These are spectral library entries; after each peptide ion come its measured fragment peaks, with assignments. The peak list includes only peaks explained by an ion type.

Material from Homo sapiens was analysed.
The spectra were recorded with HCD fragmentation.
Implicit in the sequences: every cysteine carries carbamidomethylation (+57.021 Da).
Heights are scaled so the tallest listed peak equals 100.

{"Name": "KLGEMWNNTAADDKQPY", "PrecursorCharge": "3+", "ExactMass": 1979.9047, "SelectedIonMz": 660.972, "peaks": {"136.076": [5.3, "imm Y"], "143.118": [5.3, "internal-LG-CO"], "159.092": [6.3, "imm W"], "171.114": [3.4, "internal-LG"], "182.081": [4.8, "y1"], "244.129": [3.8, "internal-DK"], "279.134": [100.0, "y2"], "359.156": [7.0, "internal-DDK"], "389.183": [5.7, "y3-H2O"], "428.253": [5.8, "b4"], "430.195": [7.7, "internal-ADDK"], "487.215": [20.3, "internal-DDKQ"], "528.747": [4.4, "b9-H2O++"], "537.760": [6.2, "b9++"], "650.316": [6.5, "y5"], "765.338": [19.9, "y6"], "836.377": [36.5, "y7"], "851.905": [5.0, "b15++"], "859.416": [5.9, "b7"], "907.408": [6.0, "y8"], "973.467": [7.4, "b8"]}}
How sure: fairly confident, 90%

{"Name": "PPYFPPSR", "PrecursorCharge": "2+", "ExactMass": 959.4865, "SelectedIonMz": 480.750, "peaks": {"136.076": [10.7, "imm Y"], "167.118": [5.6, "a2"], "175.119": [9.8, "y1"], "195.113": [6.8, "b2"], "233.129": [37.8, "internal-PY-CO"], "261.123": [52.2, "internal-PY"], "262.154": [4.7, "y2"], "283.146": [5.2, "internal-YF-CO"], "311.141": [5.8, "internal-YF"], "408.192": [20.9, "internal-PYF"], "456.256": [100.0, "y4"], "477.250": [5.8, "a4"], "505.246": [7.4, "b4"], "603.329": [83.5, "y5"], "766.399": [42.9, "y6"], "863.444": [50.5, "y7"]}}
How sure: confident, 99%